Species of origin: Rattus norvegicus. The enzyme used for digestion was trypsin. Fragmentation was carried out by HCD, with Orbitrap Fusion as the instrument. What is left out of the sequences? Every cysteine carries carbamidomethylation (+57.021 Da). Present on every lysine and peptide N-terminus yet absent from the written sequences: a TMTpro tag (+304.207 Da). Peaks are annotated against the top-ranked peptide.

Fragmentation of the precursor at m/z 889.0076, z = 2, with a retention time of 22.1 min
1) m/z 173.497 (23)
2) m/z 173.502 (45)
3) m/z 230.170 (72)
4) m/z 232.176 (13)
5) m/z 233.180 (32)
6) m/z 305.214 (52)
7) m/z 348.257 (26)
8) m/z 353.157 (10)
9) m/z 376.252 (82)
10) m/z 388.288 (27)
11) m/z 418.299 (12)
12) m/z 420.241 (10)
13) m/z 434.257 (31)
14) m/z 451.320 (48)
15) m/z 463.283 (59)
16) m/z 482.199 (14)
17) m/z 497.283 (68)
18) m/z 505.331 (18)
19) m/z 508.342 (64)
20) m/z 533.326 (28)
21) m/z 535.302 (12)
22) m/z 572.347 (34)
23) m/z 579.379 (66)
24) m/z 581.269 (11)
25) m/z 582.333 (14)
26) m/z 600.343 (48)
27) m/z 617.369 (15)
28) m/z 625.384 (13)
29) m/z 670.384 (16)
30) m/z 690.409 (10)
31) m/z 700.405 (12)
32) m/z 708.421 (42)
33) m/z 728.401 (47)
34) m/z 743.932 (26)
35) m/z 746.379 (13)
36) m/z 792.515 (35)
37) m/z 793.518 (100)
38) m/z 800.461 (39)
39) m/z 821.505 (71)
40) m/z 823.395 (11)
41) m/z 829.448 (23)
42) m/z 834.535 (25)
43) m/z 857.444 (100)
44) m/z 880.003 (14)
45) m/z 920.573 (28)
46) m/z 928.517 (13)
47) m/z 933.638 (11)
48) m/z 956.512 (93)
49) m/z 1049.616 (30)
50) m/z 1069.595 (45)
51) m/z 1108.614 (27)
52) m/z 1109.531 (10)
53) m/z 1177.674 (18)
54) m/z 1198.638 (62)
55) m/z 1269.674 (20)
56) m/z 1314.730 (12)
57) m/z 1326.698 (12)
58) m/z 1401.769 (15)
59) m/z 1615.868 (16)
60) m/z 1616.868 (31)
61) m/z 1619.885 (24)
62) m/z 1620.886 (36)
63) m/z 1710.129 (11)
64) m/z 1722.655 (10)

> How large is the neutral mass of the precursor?
From (m/z − 1.00728) × 2 we get 1776.001 Da.

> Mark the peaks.
- 857.444: b5
- 956.512: b6
- 376.252: b1
- 821.505: y5
- 579.379: y3
- 508.342: y2
- 1198.638: b8
- 463.283: b2
- 305.214: tag ion
- 600.343: b3
- 451.320: y1
- 728.401: b4
- 1069.595: b7
- 708.421: y4
- 572.347: a3
- 1049.616: y7
- 920.573: y6
- 348.257: a1
- 829.448: a5
- 1269.674: b9
- 1177.674: y8
- 1401.769: y10
- 582.333: b3-H2O
- 880.003: p-H2O²⁺
- 482.199: internal-SHQE
- 928.517: a6
- 1314.730: y9
- 1326.698: b10
- 535.302: b7²⁺
- 700.405: a4
- 353.157: internal-SHQ
- 690.409: y4-H2O

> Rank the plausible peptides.
ASHQEVLEAGK - very strong

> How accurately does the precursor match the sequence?
Referenced to the computed m/z of 889.0086, the error is -1.2 ppm.

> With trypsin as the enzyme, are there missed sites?
No, none.

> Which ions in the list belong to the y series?
y1, y2, y3, y4, y5, y6, y7, y8, y9 and y10.